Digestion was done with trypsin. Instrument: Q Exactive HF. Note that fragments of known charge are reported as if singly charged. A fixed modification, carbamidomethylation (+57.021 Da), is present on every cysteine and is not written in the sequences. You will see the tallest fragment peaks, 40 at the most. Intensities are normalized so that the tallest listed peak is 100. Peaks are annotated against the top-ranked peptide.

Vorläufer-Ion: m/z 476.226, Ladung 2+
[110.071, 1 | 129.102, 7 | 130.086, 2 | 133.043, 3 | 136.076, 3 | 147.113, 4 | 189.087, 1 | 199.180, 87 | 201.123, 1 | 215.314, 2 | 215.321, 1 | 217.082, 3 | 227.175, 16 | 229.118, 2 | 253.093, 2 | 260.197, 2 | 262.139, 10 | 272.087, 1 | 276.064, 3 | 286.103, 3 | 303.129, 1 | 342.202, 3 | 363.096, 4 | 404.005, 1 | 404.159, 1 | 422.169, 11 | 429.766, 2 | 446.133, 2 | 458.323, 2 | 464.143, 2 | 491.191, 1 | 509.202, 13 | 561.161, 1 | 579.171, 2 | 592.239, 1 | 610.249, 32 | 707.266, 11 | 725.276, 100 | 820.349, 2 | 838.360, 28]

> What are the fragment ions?
129.102 is y1-H2O | 130.086 is y1-NH3 | 133.043 is immonium C(cam) | 147.113 is y1 | 189.087 is int(TS) | 199.180 is a2 | 201.123 is int(LD-CO) | 217.082 is int(DT) | 227.175 is b2 | 229.118 is int(LD) | 262.139 is y2 | 276.064 is int(CD) | 342.202 is b3 | 363.096 is int(SCD) | 404.159 is y3-H2O | 422.169 is y3 | 464.143 is int(DTSC) | 491.191 is y4-H2O | 509.202 is y4 | 592.239 is y5-H2O | 610.249 is y5 | 707.266 is y6-H2O | 725.276 is y6 | 820.349 is y7-H2O | 838.360 is y7

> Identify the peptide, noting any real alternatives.
LLDTSCDK (confidence 0.99)

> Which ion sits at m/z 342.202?
That's b3 at m/z 342.202, in other words the first 3 residues (LLD), charge 1+.

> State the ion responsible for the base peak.
The ion y6 gives the peak at m/z 725.276; it corresponds to the last 6 residues (DTSCDK), charge 1+.